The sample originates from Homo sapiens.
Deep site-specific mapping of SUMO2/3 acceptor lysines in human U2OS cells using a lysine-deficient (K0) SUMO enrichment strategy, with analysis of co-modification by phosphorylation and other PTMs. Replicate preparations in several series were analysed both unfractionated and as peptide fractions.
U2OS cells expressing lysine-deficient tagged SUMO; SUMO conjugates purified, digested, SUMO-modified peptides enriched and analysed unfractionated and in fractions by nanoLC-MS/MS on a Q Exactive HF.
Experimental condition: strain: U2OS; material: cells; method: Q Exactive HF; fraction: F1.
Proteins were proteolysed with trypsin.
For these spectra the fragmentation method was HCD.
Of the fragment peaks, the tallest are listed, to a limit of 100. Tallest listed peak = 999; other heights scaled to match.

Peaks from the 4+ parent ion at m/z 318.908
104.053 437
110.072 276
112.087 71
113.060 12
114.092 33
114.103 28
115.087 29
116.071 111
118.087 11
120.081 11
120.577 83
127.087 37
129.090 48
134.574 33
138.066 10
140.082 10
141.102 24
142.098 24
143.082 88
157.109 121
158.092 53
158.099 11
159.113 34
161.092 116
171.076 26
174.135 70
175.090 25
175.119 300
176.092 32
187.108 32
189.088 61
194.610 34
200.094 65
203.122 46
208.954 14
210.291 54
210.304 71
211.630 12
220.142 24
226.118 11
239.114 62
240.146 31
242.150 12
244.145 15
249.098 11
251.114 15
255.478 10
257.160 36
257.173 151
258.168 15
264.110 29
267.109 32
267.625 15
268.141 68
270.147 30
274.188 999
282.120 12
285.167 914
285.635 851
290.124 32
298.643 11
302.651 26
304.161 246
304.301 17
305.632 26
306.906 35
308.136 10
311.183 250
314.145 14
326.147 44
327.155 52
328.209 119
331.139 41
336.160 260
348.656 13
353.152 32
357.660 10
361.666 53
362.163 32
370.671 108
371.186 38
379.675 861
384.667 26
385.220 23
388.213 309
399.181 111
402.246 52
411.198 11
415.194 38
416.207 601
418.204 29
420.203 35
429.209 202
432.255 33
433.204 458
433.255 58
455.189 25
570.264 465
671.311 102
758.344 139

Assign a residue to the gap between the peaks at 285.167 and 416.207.
The step is 131.040; methionine (M) has residue mass 131.040 and matches it.

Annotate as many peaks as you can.
y1 175.119
y2 304.161
y3 433.204
y4 570.264
y4++ 285.635
y5 671.311
y5++ 336.160
y6 758.344
y6++ 379.675
y7++ 429.209
b2 285.167
b3 416.207
y1-H2O 157.109
y1-NH3 158.092
y3-H2O 415.194
y5-H2O++ 327.155
y6-H2O++ 370.671
y7-H2O++ 420.203
b2-NH3 268.141
b2-NH3++ 134.574
b3-NH3 399.181
b3-NH3++ 200.094
a2 257.173
a3 388.213
int. VS-CO 159.113
int. ST-CO 161.092
int. ST-H2O 171.076
int. VS 187.108
int. ST 189.088
int. TH 239.114
int. HE-H2O 249.098
int. HE 267.109
int. STH-H2O 308.136
int. STH 326.147
int. STHE 455.189
imm(M) 104.053
imm(H) 110.072
imm(R-NH3) 112.087

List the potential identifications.
RQMVSTHEER
Reliability: very high, 99%
Next best: none